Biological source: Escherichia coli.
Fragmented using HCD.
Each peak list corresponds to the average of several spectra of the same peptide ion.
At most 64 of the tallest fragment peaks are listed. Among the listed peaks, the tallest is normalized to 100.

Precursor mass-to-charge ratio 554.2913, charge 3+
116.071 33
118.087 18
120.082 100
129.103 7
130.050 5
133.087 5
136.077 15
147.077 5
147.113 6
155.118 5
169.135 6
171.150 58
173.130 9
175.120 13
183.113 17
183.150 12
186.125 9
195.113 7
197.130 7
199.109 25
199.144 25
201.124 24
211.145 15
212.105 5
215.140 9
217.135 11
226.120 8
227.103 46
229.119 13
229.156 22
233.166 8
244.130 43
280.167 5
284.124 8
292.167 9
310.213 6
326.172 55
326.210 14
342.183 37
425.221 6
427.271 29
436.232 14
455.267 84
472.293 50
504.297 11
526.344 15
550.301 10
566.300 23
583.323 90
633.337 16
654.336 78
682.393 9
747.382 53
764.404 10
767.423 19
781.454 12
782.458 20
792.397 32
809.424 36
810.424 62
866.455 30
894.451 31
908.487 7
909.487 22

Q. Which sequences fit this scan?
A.
#1 RYLAENFIAFFNR 0.99

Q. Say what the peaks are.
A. 120.08 [F immonium]; 654.34 [y5]; 747.38 [b6]; 894.45 [b7]; 866.46 [a7]; 767.42 [y6]; 633.34 [b5]; 136.08 [Y immonium]; 436.23 [y3]; 175.12 [y1]; 504.30 [b4]; 217.14 [b3^2]